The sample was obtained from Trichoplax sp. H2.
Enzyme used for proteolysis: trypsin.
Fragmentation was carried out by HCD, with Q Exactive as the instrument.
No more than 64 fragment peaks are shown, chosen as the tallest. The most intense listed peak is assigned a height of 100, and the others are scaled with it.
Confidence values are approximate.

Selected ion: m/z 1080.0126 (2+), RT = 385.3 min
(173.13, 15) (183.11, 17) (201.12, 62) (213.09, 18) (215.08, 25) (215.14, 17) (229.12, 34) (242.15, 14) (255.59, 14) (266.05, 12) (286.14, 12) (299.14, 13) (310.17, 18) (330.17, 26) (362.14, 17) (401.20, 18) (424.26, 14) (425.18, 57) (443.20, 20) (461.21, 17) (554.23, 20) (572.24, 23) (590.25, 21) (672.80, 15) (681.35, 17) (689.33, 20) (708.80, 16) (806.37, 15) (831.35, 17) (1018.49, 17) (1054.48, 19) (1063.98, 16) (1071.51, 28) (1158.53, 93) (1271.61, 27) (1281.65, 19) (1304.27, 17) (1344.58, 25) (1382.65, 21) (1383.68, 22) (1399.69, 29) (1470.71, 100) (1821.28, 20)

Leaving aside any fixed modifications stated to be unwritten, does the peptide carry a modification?
No, none.

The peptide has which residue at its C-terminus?
Lysine, i.e. K.

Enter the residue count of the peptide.
A total of 18 residues.

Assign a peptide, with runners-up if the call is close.
EVMTEVAQLSQFDEELYK, probability 99%

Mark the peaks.
201.12 = a2 | 229.12 = b2 | 242.15 = int(QL) | 310.17 = y2 | 330.17 = int(TEV) | 362.14 = int(MTE) | 401.20 = int(TEVA) | 443.20 = b4-H2O | 461.21 = b4 | 572.24 = b5-H2O | 590.25 = b5 | 681.35 = y5 | 689.33 = b6 | 1054.48 = y8-NH3 | 1071.51 = y8 | 1158.53 = y9 | 1271.61 = y10 | 1382.65 = y11-NH3 | 1399.69 = y11 | 1470.71 = y12

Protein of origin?
serine--tRNA ligase (TRIADDRAFT_25588, B3RWV6, Trichoplax adhaerens), residues 232 to 249.

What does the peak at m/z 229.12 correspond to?
m/z 229.12 is assigned as b2, that is, the first 2 residues (EV), charge 1+.

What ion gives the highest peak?
Peak at m/z 1470.71, assigned y12: the last 12 residues (AQLSQFDEELYK), charge 1+.

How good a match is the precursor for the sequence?
The calculated m/z equals 1080.0143; accordingly, the error equals -1.6 ppm.